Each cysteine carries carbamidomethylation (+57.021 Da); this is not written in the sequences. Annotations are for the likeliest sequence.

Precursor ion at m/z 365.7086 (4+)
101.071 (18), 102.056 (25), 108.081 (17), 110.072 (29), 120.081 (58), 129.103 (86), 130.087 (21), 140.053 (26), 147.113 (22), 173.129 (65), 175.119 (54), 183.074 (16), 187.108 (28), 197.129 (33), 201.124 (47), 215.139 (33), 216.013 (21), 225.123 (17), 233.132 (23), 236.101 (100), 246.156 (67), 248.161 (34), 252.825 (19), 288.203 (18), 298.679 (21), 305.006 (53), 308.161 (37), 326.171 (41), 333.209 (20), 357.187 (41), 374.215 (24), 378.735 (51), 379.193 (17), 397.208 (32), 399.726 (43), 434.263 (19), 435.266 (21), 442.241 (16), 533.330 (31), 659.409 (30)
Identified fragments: 101.071: imm Q, 175.119: y1, 246.156: y2, 333.209: b6-H2O 2+, 357.187: y3-NH3, 374.215: y3, 399.726: b7 2+, 442.241: b4
Peptide: GRIDKLDVTSQAR picked at isotope +1 0.85; else other 0.15
Theoretical neutral mass: 1457.7950 Da | Bond coverage: 5 of 12 | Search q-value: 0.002

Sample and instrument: Enzymatic digestion was performed using trypsin. Precursors were fragmented using HCD; instrument: Q Exactive HF.